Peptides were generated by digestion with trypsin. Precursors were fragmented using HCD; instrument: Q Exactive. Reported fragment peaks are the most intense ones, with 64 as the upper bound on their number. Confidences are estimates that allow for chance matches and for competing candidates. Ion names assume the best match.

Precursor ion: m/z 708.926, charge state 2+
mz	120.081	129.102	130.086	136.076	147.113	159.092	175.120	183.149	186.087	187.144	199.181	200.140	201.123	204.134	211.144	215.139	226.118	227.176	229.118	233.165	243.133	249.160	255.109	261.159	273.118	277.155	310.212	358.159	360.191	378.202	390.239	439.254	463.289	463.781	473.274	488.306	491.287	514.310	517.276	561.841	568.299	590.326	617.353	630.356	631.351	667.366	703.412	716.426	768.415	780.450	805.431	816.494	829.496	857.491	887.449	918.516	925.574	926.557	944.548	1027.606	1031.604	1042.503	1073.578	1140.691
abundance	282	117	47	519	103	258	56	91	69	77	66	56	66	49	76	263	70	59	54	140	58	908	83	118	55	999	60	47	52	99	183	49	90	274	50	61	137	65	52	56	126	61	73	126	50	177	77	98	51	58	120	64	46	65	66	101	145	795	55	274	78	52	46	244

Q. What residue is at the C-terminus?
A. Residue: lysine (K).

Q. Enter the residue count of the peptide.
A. 12 residues.

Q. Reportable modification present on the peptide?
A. Yes, it bears deamidation on Q9.

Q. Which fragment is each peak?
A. 129.102 y1-H2O+, 130.086 y1-NH3+, 136.076 immonium Y, 147.113 y1+, 183.149 internal PI-CO, 187.144 internal LT-CO, 201.123 internal VE-CO, 211.144 internal PI, 215.139 internal LT, 229.118 internal VE, 249.160 a2+, 277.155 b2+, 310.212 internal PIV, 358.159 internal VEQ(+0.98), 360.191 internal YLT-H2O, 378.202 internal YLT, 390.239 b3+, 439.254 internal PIVE, 463.289 a4+, 463.781 y8++, 473.274 b4-H2O+, 488.306 y4+, 491.287 b4+, 514.310 y9++, 561.841 y10-H2O++, 568.299 internal PIVEQ(+0.98), 617.353 y5+, 667.366 internal PIVEQ(+0.98)V, 716.426 y6+, 829.496 y7+, 926.557 y8+, 1027.606 y9+, 1140.691 y10+

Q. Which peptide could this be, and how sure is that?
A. LYLTPIVEQ(+0.98)VIK, 0.85

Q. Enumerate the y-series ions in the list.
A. y1, y4, y5, y6, y7, y8, y9 and y10.

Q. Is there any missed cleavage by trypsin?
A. Zero missed sites.

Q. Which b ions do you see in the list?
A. b2, b3 and b4.

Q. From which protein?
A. Cytochrome b-c1 complex subunit 7 (PSYICH_LOCUS14193, A0A9P0GG24), residues 87 to 98.